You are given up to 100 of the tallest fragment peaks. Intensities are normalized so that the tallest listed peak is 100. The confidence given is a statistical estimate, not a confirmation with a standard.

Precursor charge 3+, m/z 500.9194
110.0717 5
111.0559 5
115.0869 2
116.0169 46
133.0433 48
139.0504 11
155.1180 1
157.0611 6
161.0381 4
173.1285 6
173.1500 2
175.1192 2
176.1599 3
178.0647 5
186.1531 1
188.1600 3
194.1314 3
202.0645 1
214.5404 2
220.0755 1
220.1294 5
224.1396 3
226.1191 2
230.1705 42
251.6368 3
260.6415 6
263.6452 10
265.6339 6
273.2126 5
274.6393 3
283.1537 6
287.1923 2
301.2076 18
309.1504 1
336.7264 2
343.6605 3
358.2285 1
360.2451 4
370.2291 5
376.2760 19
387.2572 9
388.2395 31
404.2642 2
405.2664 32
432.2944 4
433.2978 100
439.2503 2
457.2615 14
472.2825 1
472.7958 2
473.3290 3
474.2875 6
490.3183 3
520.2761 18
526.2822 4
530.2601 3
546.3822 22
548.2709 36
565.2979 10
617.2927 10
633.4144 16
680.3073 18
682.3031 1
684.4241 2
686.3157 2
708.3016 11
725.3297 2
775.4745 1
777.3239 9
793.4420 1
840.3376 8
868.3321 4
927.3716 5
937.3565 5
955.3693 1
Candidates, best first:
1. [TMT6plex]-ASC[Carbamidomethyl]C[Carbamidomethyl]C[Carbamidomethyl]SLGK[TMT6plex], 99%
Elemental formula: C54[13C]8H107N15[15N]2O19S3 | Error: +4.2 ppm | Share of listed intensity explained: 60% | Protein match: Fibrillin-1 (Fbn1, Q61554) | Taxon: Mus musculus | Observed mass: 1499.736 Da | Order taken from the database: none
Peak annotations:
m/z 133.04: immonium C(cam)
m/z 230.17: intact tag
m/z 273.21: a_1
m/z 301.21: b_1
m/z 360.25: a_2
m/z 370.23: b_2-H2O
m/z 376.28: y_1
m/z 388.24: b_2
m/z 433.30: y_2
m/z 520.28: a_3
m/z 530.26: b_3-H2O
m/z 546.38: y_3
m/z 548.27: b_3
m/z 633.41: y_4
m/z 680.31: a_4
m/z 708.30: b_4
m/z 793.44: y_5
m/z 840.34: a_5
m/z 868.33: b_5
m/z 927.37: a_6
m/z 937.36: b_6-H2O
m/z 955.37: b_6

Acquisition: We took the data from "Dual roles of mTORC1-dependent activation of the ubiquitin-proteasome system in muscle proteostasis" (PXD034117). Sampled organism(s): Mus musculus. Proteolysis: trypsin. The measurements were made on Q Exactive HF.